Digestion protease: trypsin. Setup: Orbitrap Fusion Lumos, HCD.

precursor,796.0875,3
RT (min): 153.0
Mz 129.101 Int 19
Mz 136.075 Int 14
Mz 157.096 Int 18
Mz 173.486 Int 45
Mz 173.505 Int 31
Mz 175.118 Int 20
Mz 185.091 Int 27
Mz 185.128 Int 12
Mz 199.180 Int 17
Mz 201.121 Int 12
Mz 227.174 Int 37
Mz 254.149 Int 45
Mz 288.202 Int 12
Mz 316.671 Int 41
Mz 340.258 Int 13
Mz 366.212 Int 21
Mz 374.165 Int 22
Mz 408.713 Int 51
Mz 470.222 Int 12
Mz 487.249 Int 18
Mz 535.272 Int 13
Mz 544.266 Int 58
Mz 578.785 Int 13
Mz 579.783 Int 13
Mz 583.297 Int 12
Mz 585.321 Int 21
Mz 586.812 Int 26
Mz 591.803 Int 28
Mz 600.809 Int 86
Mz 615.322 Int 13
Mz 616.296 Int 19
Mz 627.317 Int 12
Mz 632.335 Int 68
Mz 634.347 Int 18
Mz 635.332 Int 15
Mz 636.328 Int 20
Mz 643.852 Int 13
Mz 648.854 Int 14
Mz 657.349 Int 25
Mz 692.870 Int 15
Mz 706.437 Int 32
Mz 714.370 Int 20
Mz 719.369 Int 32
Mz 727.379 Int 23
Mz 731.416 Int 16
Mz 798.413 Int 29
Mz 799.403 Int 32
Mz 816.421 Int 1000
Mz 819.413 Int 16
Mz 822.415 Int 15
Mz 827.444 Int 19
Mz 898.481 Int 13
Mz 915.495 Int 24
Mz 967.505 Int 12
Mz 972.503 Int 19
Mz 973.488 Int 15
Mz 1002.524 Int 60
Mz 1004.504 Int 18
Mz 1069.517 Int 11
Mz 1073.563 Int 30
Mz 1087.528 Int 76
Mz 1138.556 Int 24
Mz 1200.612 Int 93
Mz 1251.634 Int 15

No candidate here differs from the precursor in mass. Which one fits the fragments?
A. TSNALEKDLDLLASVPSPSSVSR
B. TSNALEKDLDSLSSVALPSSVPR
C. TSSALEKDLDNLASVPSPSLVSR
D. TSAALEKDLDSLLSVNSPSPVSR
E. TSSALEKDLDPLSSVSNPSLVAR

Answer: A (TSNALEKDLDLLASVPSPSSVSR).

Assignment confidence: 99%
Fragment matches:
157.096: internal-PS-CO
175.118: y(1)
185.091: internal-PS
185.128: internal-AL
199.180: internal-LL-CO
227.174: internal-LL
316.671: y(6)++
374.165: b(4)
408.713: y(8)++
470.222: b(5)-NH3
487.249: b(5)
544.266: b(10)++
585.321: y(12)-NH3++
591.803: b(11)-H2O++
600.809: b(11)++
616.296: b(6)
632.335: y(6)
657.349: b(12)++
692.870: b(13)++
719.369: y(7)
727.379: b(14)-H2O++
798.413: y(8)-H2O
799.403: y(8)-NH3
816.421: y(8)
915.495: y(9)
972.503: b(9)
1002.524: y(10)
1004.504: b(20)-H2O++
1069.517: b(10)-H2O
1073.563: y(11)
1087.528: b(10)
1200.612: b(11)